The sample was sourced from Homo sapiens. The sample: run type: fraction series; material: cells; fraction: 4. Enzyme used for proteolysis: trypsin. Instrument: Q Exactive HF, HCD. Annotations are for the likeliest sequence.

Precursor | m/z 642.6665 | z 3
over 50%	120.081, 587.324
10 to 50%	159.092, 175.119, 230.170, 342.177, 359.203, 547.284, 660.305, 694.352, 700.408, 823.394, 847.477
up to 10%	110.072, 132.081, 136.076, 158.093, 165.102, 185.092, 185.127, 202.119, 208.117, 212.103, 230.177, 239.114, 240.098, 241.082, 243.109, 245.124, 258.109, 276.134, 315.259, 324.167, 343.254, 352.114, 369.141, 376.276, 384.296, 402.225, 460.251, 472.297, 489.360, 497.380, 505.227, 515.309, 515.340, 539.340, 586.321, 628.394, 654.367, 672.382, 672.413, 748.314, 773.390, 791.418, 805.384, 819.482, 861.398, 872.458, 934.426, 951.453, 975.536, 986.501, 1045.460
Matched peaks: y1 +R (175.119), y3 +PS (359.203), y4 +T (460.251), y5 +S (547.284), y6 +F (694.352), y7 +E (823.394), y8 +Q (951.453), b1 +(tmt)-L (343.254), b2 +E (472.297), b3 +D (587.324), b4 +I (700.408), b5 +F (847.477), b6 +Q (975.536), y1-NH3 (158.093), y2-NH3 (245.124), y3-NH3 (342.177), y7-H2O (805.384), y8-NH3 (934.426), a1 (315.259), a4 (672.413), a5 (819.482), internal PS (185.092), internal QE-H2O (240.098), internal QE (258.109), internal FQ (276.134), internal EDIF (505.227), immonium F (120.081), intact tag (230.170)
Top hit: (tmt)-LEDIFQQEFSTPSR
Confidence in the match: 99%
Alternative assignments: nothing close
Modifications: a TMT 6/10/11-plex tag on the N-terminus
Elemental formula: C83[13C]4H133N20[15N]O28
Matched intensity: 73%
Bond coverage: 12 of 13
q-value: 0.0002
Neutral mass: 1924.978 Da